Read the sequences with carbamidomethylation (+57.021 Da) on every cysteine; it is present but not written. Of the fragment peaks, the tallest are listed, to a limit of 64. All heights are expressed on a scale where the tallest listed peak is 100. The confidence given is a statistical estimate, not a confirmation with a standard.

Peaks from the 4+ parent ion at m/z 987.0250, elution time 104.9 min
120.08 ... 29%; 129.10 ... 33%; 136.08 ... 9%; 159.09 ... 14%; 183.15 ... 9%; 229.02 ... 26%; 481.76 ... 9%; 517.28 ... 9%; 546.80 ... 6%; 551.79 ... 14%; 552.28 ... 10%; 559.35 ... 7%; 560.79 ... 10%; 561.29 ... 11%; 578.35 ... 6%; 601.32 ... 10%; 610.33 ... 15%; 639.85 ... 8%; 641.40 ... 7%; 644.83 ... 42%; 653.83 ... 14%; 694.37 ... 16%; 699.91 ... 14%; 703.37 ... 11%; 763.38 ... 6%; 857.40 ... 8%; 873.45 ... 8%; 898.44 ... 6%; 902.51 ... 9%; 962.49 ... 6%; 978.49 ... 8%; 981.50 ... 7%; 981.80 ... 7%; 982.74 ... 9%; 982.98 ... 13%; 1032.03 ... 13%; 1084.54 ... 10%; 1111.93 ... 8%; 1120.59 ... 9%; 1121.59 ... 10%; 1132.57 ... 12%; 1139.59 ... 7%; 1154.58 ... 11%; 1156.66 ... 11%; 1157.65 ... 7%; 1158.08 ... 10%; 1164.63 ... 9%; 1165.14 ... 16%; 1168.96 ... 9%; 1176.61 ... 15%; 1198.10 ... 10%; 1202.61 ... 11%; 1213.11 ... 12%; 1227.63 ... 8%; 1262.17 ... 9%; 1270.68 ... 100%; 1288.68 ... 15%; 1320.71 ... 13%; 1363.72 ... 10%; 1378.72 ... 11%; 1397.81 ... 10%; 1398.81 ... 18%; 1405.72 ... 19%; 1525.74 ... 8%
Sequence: KALRTDYNASVSVPDSSGPERILSISADIETIGEILK
Certainty: 90%
Theoretical neutral mass: 3944.0742 Da | Error: -0.8 ppm | Matched intensity: 54% | Cleavages seen: 10 of 36 | Protein match: Heterogeneous nuclear ribonucleoprotein K (HNRNPK, P61978)
Ions assigned: 129.10 y1-H2O, 136.08 imm Y, 481.76 b8²⁺, 517.28 b9²⁺, 551.79 b10-H2O²⁺, 552.28 b10-NH3²⁺, 559.35 y5, 560.79 b10²⁺, 561.29 b10²⁺ isotope, 601.32 b11-H2O²⁺, 610.33 b11²⁺, 644.83 b12-H2O²⁺, 653.83 b12²⁺, 694.37 b13-H2O²⁺, 703.37 b13²⁺, 902.51 y8, 1120.59 b10, 1121.59 b10 isotope, 1164.63 y22²⁺, 1165.14 y22²⁺ isotope, 1202.61 b11-NH3, 1262.17 y24-NH3²⁺, 1270.68 y24²⁺, 1288.68 y12, 1320.71 b25-NH3²⁺, 1363.72 y26²⁺, 1405.72 b13

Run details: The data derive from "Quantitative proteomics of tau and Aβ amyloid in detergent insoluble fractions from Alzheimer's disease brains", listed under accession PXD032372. The origin of the sample is Homo sapiens. The sample: material: frontal cortex; clinical group: Alzheimer's disease. Digest: Lys-N. MS2 spectra: HCD, acquired on Orbitrap Eclipse.